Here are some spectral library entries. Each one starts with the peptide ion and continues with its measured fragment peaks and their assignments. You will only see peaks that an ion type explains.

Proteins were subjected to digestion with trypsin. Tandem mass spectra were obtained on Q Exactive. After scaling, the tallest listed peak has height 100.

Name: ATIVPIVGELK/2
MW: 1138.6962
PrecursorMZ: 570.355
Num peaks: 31
102.055 3 imm(E)
129.102 16 y1-H2O
130.086 4 y1-NH3
145.097 9 a2
147.112 9 y1
155.081 10 b2-H2O
173.092 14 b2
183.149 32 int. PI-CO
185.164 16 int. IV-CO
187.071 2 int. GE
187.143 6 int. TI-CO
197.128 5 int. VP
211.143 24 int. PI
213.158 5 int. IV
215.138 8 int. TI
260.196 15 y2
268.165 74 b3-H2O
286.138 10 int. VGE
286.175 10 b3
300.154 3 int. GEL
310.211 12 int. IVP
367.233 3 b4-H2O
371.226 5 y3-H2O
399.221 3 int. IVGE
446.260 18 y4
496.275 18 int. PIVGE
545.329 31 y5
609.356 5 int. PIVGEL
658.411 10 y6
755.464 100 y7
854.525 9 y8
Match probability: 99%

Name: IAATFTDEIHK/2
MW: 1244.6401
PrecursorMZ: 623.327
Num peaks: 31
86.097 100 imm(L/I)
110.072 24 imm(H)
120.081 33 imm(F)
129.103 16 y1-H2O
130.087 7 y1-NH3
145.098 6 int. AT-CO
147.113 14 y1
157.134 46 a2
173.092 10 int. AT
185.129 78 b2
221.129 11 int. TF-CO
244.129 8 int. AAT
249.124 6 int. TF
251.150 8 int. IH
256.166 16 b3
266.162 24 y2-H2O
284.172 39 y2
339.204 6 b4-H2O
397.256 13 y3
508.288 5 y4-H2O
526.299 15 y4
641.328 20 y5
742.375 46 y6
871.430 8 y7-H2O
889.442 72 y7
972.480 11 y8-H2O
990.490 38 y8
1043.518 11 y9-H2O
1061.528 51 y9
1114.552 8 y10-H2O
1132.565 26 y10
Match probability: 99%